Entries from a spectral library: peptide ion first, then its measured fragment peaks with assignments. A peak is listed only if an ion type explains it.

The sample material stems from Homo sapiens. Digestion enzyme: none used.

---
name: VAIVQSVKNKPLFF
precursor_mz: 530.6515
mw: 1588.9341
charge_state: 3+
peak_mz: [120.080, 143.118, 171.113, 315.165, 523.290, 604.345, 653.876, 765.422, 893.515, 1079.625, 1190.671, 1419.839, 1490.886]
h: [28, 43, 33, 8, 10, 15, 29, 12, 18, 23, 29, 71, 100]
annotation: ["imm. F", "a(2)", "b(2)", "internal VQS", "y(4)", "y(10)²⁺", "y(11)²⁺", "y(6)", "y(7)", "y(9)", "y(10)-NH3", "y(12)", "y(13)"]
ID confidence: 99%